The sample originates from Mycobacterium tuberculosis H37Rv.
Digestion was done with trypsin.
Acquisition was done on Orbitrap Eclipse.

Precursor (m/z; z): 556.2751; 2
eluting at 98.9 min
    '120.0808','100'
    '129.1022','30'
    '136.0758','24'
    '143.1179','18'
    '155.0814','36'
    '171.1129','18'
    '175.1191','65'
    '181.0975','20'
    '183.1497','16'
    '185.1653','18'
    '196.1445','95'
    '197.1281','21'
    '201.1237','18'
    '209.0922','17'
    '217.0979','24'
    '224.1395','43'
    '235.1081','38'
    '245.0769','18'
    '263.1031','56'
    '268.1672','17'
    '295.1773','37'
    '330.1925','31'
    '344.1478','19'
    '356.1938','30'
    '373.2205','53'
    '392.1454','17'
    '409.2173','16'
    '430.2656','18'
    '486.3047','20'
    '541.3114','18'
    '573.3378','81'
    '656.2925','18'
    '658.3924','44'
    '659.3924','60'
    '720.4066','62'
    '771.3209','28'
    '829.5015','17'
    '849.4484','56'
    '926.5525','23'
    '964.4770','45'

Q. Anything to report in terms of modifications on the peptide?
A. Nope.

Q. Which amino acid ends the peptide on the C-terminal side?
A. R = arginine.

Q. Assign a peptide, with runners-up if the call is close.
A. FDEFSLPTR - high

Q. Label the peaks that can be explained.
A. 120.0808 -> immonium F, 175.1191 -> y1, 201.1237 -> SL internal, 235.1081 -> a2, 245.0769 -> DE internal, 263.1031 -> b2, 356.1938 -> y3-17, 373.2205 -> y3, 392.1454 -> b3, 486.3047 -> y4, 573.3378 -> y5, 720.4066 -> y6, 849.4484 -> y7, 964.4770 -> y8

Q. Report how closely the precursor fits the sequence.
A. Expected m/z 556.2746; deviation +1.0 ppm.

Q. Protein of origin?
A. ESX-3 secretion-associated protein EspG3 (espG3, P9WJC7), residues 160 to 168.